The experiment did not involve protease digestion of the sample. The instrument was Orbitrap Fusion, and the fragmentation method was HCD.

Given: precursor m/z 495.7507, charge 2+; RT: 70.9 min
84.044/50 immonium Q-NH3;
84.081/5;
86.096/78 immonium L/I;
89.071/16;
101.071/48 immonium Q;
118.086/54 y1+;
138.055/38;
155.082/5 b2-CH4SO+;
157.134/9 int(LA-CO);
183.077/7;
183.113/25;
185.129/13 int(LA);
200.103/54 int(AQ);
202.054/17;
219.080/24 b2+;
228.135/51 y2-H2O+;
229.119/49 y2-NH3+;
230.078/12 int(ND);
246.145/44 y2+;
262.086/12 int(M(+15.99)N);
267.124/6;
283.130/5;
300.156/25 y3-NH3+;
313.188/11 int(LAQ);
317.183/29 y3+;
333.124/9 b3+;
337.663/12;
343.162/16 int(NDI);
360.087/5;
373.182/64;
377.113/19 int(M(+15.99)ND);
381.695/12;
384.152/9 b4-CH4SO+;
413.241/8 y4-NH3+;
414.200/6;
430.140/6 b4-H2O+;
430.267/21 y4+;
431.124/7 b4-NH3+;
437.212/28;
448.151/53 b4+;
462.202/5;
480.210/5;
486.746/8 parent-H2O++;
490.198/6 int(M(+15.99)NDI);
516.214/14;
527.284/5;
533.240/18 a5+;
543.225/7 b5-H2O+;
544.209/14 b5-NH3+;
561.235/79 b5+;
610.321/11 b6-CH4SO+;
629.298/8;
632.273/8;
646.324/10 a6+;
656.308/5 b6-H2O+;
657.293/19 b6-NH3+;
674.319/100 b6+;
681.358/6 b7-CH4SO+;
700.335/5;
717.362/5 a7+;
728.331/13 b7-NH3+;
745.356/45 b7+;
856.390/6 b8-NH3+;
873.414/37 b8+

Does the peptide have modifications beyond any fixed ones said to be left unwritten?
Yes, the peptide carries oxidation on M2.

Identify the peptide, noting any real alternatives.
1. AM(+15.99)NDILAQV | 99%